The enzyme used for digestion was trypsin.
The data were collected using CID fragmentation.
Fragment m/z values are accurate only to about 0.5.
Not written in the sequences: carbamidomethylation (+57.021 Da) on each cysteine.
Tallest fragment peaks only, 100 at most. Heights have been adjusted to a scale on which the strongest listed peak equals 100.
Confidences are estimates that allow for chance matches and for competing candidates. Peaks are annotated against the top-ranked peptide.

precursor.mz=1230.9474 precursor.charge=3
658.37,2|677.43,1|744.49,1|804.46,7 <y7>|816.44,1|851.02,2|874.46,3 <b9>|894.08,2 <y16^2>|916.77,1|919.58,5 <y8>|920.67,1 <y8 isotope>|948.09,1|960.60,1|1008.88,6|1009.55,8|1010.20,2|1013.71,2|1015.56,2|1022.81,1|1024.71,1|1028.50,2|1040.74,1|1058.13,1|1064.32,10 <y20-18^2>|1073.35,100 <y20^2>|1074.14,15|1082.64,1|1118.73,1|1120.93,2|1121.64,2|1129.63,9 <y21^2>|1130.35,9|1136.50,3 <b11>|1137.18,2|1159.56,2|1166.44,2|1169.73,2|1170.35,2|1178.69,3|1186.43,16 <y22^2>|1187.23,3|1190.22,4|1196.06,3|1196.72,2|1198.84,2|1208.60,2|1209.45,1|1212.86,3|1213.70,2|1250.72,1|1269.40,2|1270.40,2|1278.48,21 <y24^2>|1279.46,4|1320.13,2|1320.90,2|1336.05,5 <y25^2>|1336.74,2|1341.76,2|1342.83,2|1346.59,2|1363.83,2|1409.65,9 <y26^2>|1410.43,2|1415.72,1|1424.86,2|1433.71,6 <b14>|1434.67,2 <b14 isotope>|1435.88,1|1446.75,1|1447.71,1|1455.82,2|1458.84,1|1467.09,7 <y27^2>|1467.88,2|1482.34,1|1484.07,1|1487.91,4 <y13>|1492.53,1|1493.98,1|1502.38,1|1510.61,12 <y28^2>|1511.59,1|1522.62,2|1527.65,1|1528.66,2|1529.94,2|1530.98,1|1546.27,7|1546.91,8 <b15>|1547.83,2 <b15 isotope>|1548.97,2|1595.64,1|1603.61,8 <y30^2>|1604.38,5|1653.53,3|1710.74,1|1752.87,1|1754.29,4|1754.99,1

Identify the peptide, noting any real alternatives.
AISDVDASDFDALLIPGGFSPDLLRADDRPGEFAK
Conf.: almost certain, 99%

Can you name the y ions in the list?
y7, y8, y13, y16, y20, y21, y22, y24, y25, y26, y27, y28 and y30.

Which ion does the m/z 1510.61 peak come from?
m/z 1510.61 is due to y28^2, that is, the last 28 residues (SDFDALLIPGGFSPDLLRADDRPGEFAK), charge 2+.

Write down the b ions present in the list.
b9, b11, b14 and b15.